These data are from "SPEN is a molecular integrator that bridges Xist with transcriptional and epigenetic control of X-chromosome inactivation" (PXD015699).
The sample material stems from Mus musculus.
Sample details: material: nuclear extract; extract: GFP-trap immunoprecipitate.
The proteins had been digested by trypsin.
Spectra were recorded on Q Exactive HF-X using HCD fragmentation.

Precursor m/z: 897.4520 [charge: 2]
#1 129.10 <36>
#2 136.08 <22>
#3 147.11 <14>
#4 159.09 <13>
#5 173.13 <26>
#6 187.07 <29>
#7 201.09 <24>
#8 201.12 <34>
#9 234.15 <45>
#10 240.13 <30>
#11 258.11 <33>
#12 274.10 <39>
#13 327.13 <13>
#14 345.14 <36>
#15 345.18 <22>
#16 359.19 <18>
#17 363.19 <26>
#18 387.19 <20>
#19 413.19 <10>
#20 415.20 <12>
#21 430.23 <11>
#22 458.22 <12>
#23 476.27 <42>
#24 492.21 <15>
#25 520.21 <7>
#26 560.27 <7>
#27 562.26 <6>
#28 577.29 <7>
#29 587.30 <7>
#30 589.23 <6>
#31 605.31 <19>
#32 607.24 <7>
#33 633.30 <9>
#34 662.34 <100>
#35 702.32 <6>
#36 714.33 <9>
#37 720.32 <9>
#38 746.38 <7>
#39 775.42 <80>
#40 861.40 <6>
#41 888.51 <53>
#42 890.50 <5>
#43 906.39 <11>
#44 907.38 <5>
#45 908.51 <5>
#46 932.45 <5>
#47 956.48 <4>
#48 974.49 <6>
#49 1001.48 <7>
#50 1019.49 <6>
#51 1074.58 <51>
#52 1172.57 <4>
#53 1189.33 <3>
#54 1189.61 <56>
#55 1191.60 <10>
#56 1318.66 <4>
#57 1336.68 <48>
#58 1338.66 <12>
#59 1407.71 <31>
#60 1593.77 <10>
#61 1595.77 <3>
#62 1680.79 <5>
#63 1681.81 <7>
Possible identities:
1. LSGEAFDWLLGEIESK - near certain
Modifications: none | Molecular formula: C82H124N18O27 | Calculated mass: 1792.8883 Da | Mass error: +0.6 ppm | Explained intensity: 80% | Bonds covered: 13 of 15 | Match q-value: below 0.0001 | From protein: DNA-directed RNA polymerase II subunit RPB1 (Polr2a, P08775) | Protein's organism: Mus musculus
Assigned peaks:
m/z 129.10: y1-H2O
m/z 147.11: y1
m/z 159.09: imm. W
m/z 173.13: a2
m/z 187.07: internal GE
m/z 201.09: internal EA
m/z 201.12: b2
m/z 234.15: y2
m/z 240.13: b3-H2O
m/z 258.11: internal GEA
m/z 274.10: internal SGE
m/z 345.14: internal SGEA
m/z 345.18: y3-H2O
m/z 359.19: a4
m/z 363.19: y3
m/z 387.19: b4
m/z 415.20: internal DWL
m/z 430.23: a5
m/z 458.22: b5
m/z 476.27: y4
m/z 562.26: internal FDWL
m/z 587.30: y5-H2O
m/z 605.31: y5
m/z 662.34: y6
m/z 702.32: b7-H2O
m/z 720.32: b7
m/z 775.42: y7
m/z 888.51: y8
m/z 906.39: b8
m/z 1001.48: b9-H2O
m/z 1019.49: b9
m/z 1074.58: y9
m/z 1172.57: y10-NH3
m/z 1318.66: y11-H2O
m/z 1336.68: y11
m/z 1407.71: y12
m/z 1593.77: y14
m/z 1680.79: y15